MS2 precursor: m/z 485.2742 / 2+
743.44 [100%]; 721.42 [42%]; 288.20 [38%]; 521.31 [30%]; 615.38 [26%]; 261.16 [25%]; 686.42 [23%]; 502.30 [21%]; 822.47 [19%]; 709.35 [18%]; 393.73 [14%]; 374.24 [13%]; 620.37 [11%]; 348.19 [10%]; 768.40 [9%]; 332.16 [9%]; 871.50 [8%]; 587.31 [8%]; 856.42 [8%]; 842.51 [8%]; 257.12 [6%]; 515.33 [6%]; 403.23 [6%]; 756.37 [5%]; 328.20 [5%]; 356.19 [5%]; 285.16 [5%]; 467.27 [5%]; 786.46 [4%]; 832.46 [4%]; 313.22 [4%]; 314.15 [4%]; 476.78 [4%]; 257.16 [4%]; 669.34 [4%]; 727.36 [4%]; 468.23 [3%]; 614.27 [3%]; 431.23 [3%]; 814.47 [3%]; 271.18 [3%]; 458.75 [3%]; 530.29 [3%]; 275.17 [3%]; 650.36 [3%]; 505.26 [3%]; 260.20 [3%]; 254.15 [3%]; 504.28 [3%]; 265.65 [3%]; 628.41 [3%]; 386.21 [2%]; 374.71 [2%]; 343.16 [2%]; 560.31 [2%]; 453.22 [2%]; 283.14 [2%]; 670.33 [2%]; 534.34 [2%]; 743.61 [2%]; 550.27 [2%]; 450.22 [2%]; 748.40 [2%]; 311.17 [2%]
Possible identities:
* FTTVFLNK - confident, 99%
PTMs: none; Chemical formula: C47H72N10O12; Share of listed intensity explained: 29%; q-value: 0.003; Order not shown by the fragments: N7-K8
Explained peaks:
- 261.16: y2
- 332.16: b3-H2O
- 348.19: internal TVF
- 374.24: y3
- 403.23: y7-NH3 2+
- 431.23: b4-H2O
- 504.28: y4-NH3
- 521.31: y4
- 620.37: y5
- 721.42: y6
- 822.47: y7

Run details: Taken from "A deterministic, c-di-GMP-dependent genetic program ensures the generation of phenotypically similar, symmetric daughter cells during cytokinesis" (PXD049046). Organism: Myxococcus xanthus. Sample details: material: cells; treatment: biotin 100 µM and cephalexin 35 µg/ml; time: 4 h; medium: 1% CTT liquid medium; extract: streptavidin enrichment of biotinylated proteins, on-bead tryptic digest. Protease: trypsin. Mass spectrometer Orbitrap Exploris 480, fragmentation HCD.